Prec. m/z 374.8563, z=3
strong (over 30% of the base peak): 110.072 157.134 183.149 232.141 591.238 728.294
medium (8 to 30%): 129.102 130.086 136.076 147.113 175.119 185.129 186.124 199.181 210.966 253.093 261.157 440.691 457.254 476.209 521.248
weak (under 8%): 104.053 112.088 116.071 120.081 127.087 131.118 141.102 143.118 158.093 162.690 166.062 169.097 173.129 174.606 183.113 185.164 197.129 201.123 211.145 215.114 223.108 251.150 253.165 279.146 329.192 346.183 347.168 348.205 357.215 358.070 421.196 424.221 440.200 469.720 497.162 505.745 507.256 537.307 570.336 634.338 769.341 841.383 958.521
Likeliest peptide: AIPLHDEN[Deamidated]GR
Assignment confidence: 0.99
Also possible: none close
Chemical formula: C47H75N15O17
Calculated mass: 1121.5465 Da
Share of listed intensity explained: 61%
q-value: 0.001
From protein: Putative sensory transducer protein YfmS (yfmS, O06477)
Location: 95-104
Order not shown by the fragments: A1-I2
Matched peaks:
157.134	a2
728.294	y6
110.072	imm H
232.141	y2
591.238	y5
183.149	internal IP-CO
175.119	y1
185.129	b2
476.209	y4
253.093	internal HD
497.162	internal HDEN[Deamidated]
251.150	internal LH
347.168	y3
158.093	y1-NH3
211.145	internal IP
421.196	y7++
112.088	imm R-NH3
348.205	internal PLH
841.383	y7
469.720	y8++
215.114	y2-NH3

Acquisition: Sample source (organism): Bacillus subtilis subsp. subtilis str. 168. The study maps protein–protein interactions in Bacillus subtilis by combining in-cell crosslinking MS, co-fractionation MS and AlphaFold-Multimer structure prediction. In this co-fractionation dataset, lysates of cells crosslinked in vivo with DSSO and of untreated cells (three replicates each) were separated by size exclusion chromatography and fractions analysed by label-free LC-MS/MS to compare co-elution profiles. Sample details: strain: 168. Digestion of the proteins employed trypsin. Acquisition instrument: Q Exactive.